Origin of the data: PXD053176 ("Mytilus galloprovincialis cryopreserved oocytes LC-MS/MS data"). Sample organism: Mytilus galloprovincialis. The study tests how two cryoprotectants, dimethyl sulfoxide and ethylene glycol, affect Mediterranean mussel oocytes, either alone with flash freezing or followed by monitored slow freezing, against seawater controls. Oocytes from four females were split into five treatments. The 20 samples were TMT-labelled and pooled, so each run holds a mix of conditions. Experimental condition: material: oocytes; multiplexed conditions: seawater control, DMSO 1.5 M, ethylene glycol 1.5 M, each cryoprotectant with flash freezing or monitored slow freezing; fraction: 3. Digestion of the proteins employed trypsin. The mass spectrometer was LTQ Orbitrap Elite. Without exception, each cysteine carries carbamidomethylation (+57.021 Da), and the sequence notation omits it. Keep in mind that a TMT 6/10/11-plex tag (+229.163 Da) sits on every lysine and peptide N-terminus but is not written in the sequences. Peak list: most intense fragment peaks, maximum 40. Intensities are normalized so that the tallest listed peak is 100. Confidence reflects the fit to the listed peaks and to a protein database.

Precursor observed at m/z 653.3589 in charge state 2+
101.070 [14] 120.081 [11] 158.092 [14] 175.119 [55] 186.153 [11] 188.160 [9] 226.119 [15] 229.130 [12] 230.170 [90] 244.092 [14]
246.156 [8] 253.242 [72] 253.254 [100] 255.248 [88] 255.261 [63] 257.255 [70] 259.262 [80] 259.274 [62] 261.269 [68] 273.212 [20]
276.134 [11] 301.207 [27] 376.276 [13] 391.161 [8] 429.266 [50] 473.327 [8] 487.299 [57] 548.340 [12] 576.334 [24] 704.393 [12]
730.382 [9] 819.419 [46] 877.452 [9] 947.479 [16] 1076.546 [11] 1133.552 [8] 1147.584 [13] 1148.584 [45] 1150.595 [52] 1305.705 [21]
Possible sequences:
#1 AQFQDQLAR: almost certain
Modified residues: only the fixed ones
Precursor mass error: -0.6 ppm
Bonds covered: 8 of 8
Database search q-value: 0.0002
Organism: Mytilus galloprovincialis
Measured neutral mass: 1304.703 Da
Peak labels: 175.119 (y1); 246.156 (y2); 487.299 (y4); 730.382 (y6); 877.452 (y7); 301.207 (b1); 429.266 (b2); 576.334 (b3); 704.393 (b4); 819.419 (b5); 947.479 (b6); 158.092 (y1-NH3); 229.130 (y2-NH3); 273.212 (a1); 548.340 (a3); 1305.705 (parent); 391.161 (int. FQD); 101.070 (imm. Q); 120.081 (imm. F); 230.170 (tag ion)